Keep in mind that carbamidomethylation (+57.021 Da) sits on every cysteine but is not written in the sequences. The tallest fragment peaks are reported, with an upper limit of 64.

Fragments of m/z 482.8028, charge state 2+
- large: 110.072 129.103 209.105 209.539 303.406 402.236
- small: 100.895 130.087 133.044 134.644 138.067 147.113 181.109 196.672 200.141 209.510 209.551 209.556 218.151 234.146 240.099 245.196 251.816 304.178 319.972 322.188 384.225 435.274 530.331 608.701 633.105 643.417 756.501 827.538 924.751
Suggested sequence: HALLKPASK
Confidence: 0.99
Modifications: none
Formula: C44H77N13O11
Explained intensity: 51%
Backbone bonds with an ion: 7 of 8
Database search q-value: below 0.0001
Taxon: Drosophila melanogaster
Order not fixed by the main ion series: P6-A7
Fragment annotation: 147.113 y1, 234.146 y2, 402.236 y4, 530.331 y5, 643.417 y6, 756.501 y7, 827.538 y8, 209.105 b2, 322.188 b3, 435.274 b4, 129.103 y1-18, 130.087 y1-17, 384.225 y4-18, 304.178 b3-18, 181.109 a2, 110.072 Imm-H

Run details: The specimen is from Drosophila melanogaster. The proteins were cleaved with trypsin. Fragmentation method: HCD.